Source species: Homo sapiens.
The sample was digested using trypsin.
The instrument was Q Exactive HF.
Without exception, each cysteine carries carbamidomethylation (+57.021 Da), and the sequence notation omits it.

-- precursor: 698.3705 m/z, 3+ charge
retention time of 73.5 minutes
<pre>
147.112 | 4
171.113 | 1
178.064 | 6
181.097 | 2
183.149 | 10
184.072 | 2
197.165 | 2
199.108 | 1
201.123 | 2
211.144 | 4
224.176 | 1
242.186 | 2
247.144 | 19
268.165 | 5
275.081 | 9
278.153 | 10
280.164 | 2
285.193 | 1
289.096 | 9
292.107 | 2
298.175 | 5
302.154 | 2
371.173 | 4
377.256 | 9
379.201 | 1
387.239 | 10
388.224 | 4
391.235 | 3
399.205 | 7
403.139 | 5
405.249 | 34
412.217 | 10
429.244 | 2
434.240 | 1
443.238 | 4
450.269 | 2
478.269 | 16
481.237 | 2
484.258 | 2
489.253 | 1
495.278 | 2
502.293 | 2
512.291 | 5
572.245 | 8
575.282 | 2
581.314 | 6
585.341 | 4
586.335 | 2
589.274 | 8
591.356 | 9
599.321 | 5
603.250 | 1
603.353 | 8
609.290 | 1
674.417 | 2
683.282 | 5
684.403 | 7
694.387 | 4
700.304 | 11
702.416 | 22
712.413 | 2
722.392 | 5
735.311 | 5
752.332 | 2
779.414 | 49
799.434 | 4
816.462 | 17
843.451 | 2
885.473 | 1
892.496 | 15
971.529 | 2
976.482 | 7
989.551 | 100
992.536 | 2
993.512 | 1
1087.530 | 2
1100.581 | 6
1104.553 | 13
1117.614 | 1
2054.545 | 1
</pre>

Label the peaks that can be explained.
147.112 y(1)+; 171.113 internal LG; 181.097 internal PT-H2O; 183.149 internal PL-CO; 199.108 internal PT; 201.123 internal TV; 211.144 internal PL; 224.176 b(2)-H2O+; 242.186 b(2)+; 268.165 internal PLG; 275.081 internal NC; 278.153 y(2)+; 280.164 internal PTV-H2O; 289.096 internal CQ; 298.175 internal PTV; 302.154 internal LGM; 377.256 a(3)+; 387.239 b(3)-H2O+; 388.224 b(3)-NH3+; 391.235 y(3)+; 399.205 internal PLGM; 403.139 internal NCQ; 405.249 b(3)+; 412.217 internal PTVN; 478.269 y(4)+; 495.278 y(9)++; 502.293 b(4)+; 512.291 internal PLGMI; 572.245 internal PTVNC; 585.341 b(5)-H2O+; 591.356 y(5)+; 599.321 internal PLGMIS; 603.353 b(5)+; 684.403 b(6)-H2O+; 700.304 internal PTVNCQ; 702.416 b(6)+; 722.392 y(6)+; 779.414 y(7)+; 799.434 b(7)-NH3+; 816.462 b(7)+; 892.496 y(8)+; 971.529 y(9)-H2O+; 976.482 b(8)+; 989.551 y(9)+; 1087.530 b(9)-NH3+; 1100.581 y(10)-NH3+; 1104.553 b(9)+; 1117.614 y(10)+

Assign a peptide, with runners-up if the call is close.
* KIYPTVNCQPLGMISLMK (very high, 99%)